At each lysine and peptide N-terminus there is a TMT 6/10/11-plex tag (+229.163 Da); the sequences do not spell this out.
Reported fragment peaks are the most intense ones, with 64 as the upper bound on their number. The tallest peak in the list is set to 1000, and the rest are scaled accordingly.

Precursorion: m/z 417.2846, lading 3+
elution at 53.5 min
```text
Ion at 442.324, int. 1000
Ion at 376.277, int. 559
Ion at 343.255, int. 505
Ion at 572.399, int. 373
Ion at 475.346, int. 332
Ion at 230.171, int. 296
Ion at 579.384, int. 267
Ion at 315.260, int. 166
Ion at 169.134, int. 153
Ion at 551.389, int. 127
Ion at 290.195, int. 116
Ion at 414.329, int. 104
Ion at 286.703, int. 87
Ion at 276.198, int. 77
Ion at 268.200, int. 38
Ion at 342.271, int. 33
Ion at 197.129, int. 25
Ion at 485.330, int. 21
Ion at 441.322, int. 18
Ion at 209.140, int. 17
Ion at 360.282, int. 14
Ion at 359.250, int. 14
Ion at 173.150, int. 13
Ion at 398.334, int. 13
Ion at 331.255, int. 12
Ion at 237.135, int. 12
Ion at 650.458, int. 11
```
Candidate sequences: {"IVHVPVK": 0.99}
Modifications: only the fixed ones | Monoisotopic mass: 1248.8324 Da | Error: -0.3 ppm | Explained intensity: 94% | Cleavages seen: 6 of 6 | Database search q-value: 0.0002 | Protein: RH04334p (Vajk2, Q8SZM2) | Location: 125-131 | Order not shown by the fragments: none
Peak labels:
```text
Ion at 442.324, int. 1000 <b2>
Ion at 376.277, int. 559 <y1>
Ion at 343.255, int. 505 <b1>
Ion at 572.399, int. 373 <y3>
Ion at 475.346, int. 332 <y2>
Ion at 230.171, int. 296 <tag ion>
Ion at 579.384, int. 267 <b3>
Ion at 315.260, int. 166 <a1>
Ion at 169.134, int. 153 <VP-CO internal>
Ion at 551.389, int. 127 <a3>
Ion at 290.195, int. 116 <b3²⁺>
Ion at 414.329, int. 104 <a2>
Ion at 286.703, int. 87 <y3²⁺>
Ion at 276.198, int. 77 <none>
Ion at 268.200, int. 38 <none>
Ion at 342.271, int. 33 <none>
Ion at 197.129, int. 25 <VP internal>
Ion at 485.330, int. 21 <none>
Ion at 441.322, int. 18 <none>
Ion at 209.140, int. 17 <VH-CO internal>
Ion at 360.282, int. 14 <none>
Ion at 359.250, int. 14 <y1-NH3>
Ion at 173.150, int. 13 <none>
Ion at 398.334, int. 13 <none>
Ion at 331.255, int. 12 <none>
Ion at 237.135, int. 12 <VH internal>
Ion at 650.458, int. 11 <none>
```

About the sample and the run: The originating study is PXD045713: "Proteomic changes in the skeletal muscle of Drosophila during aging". The analysed material came from Drosophila melanogaster. Sample details: run type: fraction series; strain: w1118; material: thorax (skeletal muscle), male; mixed conditions: age 1 week and 8 weeks; fraction: 10. Protease used: trypsin. How were the spectra acquired? On Orbitrap Fusion, using HCD.